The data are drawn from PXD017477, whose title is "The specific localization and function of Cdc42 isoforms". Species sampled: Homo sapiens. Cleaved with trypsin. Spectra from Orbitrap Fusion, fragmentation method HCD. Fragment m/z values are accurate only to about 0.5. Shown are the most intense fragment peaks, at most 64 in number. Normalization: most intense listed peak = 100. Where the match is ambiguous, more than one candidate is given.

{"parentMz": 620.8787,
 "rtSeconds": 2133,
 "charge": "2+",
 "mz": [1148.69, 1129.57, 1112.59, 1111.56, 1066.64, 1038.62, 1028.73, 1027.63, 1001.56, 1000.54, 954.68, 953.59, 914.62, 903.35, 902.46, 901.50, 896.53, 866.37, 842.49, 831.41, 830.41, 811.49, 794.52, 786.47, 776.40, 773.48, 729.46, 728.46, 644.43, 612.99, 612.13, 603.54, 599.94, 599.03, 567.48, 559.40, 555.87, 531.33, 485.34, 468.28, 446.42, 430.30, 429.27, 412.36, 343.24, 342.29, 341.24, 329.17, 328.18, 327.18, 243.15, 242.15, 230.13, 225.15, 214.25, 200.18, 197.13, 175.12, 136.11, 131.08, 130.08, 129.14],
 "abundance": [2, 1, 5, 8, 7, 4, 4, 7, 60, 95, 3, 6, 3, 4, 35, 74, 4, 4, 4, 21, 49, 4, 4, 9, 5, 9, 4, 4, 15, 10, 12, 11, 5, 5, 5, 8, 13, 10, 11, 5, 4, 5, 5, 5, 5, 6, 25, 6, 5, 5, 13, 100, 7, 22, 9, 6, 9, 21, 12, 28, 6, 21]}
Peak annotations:
  175.12 y1
  197.13 b2-NH3
  214.25 b2
  328.18 y3-NH3
  429.27 y4-NH3
  446.42 y4
  559.40 y5
  612.13 p-H2O(2+)
  786.47 y7
  914.62 y8
  953.59 b9
  954.68 b9 iso1
  1027.63 y9
  1028.73 y9 iso1
  1038.62 a10
  1066.64 b10
First choice: GRLQQVLTGLR
Conf.: 90%
Chemical formula: C53H97N19O15
Calculated monoisotopic mass: 1239.7412 Da
Precursor mass error: +1.4 ppm
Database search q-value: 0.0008
Protein: Tubulin-specific chaperone D (TBCD, Q9BTW9)
Protein positions: 789-799
Residues whose order the peaks leave open: G1-R2, Q5-V6, T8-G9